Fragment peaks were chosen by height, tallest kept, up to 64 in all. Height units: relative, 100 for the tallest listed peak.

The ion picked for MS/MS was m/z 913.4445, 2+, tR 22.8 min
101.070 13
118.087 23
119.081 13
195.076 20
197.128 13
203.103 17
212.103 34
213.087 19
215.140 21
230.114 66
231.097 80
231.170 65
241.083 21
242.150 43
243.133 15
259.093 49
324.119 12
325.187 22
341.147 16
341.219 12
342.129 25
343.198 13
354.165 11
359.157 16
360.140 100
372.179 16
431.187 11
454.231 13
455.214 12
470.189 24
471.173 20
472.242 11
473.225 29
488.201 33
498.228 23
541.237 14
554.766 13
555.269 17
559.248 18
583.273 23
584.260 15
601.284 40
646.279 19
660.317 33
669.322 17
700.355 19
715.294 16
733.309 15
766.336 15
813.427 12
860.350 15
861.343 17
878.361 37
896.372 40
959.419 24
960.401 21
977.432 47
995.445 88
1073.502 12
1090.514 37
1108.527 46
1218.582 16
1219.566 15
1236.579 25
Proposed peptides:
1. TQGGSQSSYVLQTEELV: 0.99
PTMs: none; Formula: C77H124N20O31; Theoretical neutral mass: 1824.8741 Da; Precursor mass error: +0.2 ppm; Intensity explained: 75%; Source protein: Semenogelin-2 (SEMG2, Q02383); Taxon: Homo sapiens; Measured neutral mass: 1824.874 Da; Termini: one end was not made by the enzyme; Residues whose order the peaks leave open: T1-Q2, G3-S5, T13-E15
Peak labels:
101.070 13 immonium Q
118.087 23 y1
119.081 13 none
195.076 20 none
197.128 13 none
203.103 17 int. TE-CO
212.103 34 b2-H2O
213.087 19 b2-NH3
215.140 21 int. EL-CO
230.114 66 b2
231.097 80 int. TE
231.170 65 y2
241.083 21 int. EE-H2O
242.150 43 int. LQ
243.133 15 int. EL
259.093 49 int. EE
324.119 12 none
325.187 22 int. LQT-H2O
341.147 16 int. QTE-H2O
341.219 12 int. VLQ
342.129 25 int. TEE-H2O
343.198 13 int. LQT
354.165 11 int. EEL-H2O
359.157 16 int. QTE
360.140 100 int. TEE
372.179 16 int. EEL
431.187 11 b5
454.231 13 none
455.214 12 none
470.189 24 none
471.173 20 none
472.242 11 int. LQTE
473.225 29 int. TEEL
488.201 33 int. QTEE
498.228 23 none
541.237 14 b6-H2O
554.766 13 none
555.269 17 none
559.248 18 b6
583.273 23 none
584.260 15 none
601.284 40 none
646.279 19 b7
660.317 33 none
669.322 17 none
700.355 19 y6-H2O
715.294 16 b8-H2O
733.309 15 b8
766.336 15 none
813.427 12 y7-H2O
860.350 15 none
861.343 17 none
878.361 37 b9-H2O
896.372 40 b9
959.419 24 none
960.401 21 none
977.432 47 b10-H2O
995.445 88 b10
1073.502 12 none
1090.514 37 b11-H2O
1108.527 46 b11
1218.582 16 b12-H2O
1219.566 15 b12-NH3
1236.579 25 b12

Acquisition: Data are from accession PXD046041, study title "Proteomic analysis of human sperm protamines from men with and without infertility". In terms of species, the sample is from Homo sapiens. Recorded for this sample: material: sperm; extract: acid-extracted protamines, gel bands of protamine 1 and 2. The digest was prepared with trypsin. The instrument used was Orbitrap Fusion Lumos.